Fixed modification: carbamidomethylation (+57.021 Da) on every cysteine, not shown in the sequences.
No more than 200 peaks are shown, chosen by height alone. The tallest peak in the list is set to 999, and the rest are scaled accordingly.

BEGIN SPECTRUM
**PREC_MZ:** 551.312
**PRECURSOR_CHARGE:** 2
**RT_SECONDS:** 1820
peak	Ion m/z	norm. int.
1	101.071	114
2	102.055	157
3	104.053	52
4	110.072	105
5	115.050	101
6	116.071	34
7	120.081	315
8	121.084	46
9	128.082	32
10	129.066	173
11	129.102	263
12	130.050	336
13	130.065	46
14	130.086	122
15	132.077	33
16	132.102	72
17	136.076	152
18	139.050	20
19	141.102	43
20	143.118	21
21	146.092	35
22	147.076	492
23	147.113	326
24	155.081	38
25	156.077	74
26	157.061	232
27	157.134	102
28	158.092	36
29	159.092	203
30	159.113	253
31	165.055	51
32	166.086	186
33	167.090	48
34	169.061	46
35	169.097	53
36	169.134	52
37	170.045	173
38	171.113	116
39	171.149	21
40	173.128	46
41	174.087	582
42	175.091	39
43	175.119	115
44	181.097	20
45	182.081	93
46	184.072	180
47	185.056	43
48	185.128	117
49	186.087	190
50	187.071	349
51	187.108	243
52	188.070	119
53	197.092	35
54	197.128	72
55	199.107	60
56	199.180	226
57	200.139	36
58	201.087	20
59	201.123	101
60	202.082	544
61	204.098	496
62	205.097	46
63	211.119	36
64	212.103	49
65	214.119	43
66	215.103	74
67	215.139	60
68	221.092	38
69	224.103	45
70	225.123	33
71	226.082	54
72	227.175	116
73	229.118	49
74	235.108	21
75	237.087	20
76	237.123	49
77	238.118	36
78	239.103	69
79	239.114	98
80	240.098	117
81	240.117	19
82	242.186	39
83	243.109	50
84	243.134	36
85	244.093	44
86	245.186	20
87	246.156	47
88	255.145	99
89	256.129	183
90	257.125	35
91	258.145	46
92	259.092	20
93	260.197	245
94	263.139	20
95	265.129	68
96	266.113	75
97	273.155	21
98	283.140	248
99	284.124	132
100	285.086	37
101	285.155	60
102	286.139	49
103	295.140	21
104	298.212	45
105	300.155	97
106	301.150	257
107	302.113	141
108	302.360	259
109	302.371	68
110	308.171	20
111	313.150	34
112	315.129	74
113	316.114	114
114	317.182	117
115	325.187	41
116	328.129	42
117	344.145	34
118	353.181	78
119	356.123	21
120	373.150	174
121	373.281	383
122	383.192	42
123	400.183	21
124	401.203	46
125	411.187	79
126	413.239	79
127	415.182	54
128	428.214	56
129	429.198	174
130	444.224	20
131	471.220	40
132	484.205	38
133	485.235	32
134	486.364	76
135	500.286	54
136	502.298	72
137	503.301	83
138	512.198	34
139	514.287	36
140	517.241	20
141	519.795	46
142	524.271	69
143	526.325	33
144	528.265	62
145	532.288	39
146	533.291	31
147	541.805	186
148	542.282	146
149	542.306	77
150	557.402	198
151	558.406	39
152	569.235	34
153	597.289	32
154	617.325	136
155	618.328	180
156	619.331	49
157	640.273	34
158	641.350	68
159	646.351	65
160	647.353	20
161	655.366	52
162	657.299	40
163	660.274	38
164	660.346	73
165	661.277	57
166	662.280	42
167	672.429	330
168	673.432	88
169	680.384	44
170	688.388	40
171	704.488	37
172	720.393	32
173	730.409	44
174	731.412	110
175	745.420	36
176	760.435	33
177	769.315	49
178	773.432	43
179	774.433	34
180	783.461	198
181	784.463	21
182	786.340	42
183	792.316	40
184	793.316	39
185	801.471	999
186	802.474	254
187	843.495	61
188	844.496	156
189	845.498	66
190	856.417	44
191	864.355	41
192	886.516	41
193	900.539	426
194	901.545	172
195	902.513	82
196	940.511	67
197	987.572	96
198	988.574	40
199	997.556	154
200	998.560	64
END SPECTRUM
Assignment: NSVEDAILLK - 99%
Mods: none
Calculated mass: 1100.6077 Da
Bonds covered: 9 of 9
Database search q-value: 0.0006
Source protein: [Ribosomal protein bS18]-alanine N-acetyltransferase (lpg1501, Q5ZVD9)
Fragment assignments: 147.113 y1 +K; 260.197 y2 +L; 373.281 y3 +L; 486.364 y4 +I; 557.402 y5 +A; 672.429 y6 +D; 801.471 y7 +E; 900.539 y8 +V; 987.572 y9 +S; 202.082 b2 +NS; 301.150 b3 +V; 129.102 y1-H2O; 130.086 y1-NH3; 242.186 y2-H2O; 783.461 y7-H2O; 184.072 b2-H2O; 185.056 b2-NH3; 283.140 b3-H2O; 284.124 b3-NH3; 174.087 a2; 273.155 a3; 298.212 int AIL; 300.155 int DAI; 316.114 int EDA; 344.145 int VED; 413.239 int DAIL; 415.182 int VEDA; 429.198 int EDAI; 102.055 E immonium; 175.091 a2 M+1; 558.406 y5 M+1; 673.432 y6 M+1; 784.463 y7-H2O M+1; 802.474 y7 M+1; 901.545 y8 M+1; 988.574 y9 M+1

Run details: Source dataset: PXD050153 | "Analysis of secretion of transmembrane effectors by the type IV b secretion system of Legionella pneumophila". The sample under study is from Legionella pneumophila. The protease used was trypsin. Mass spectrometer Q Exactive, fragmentation HCD.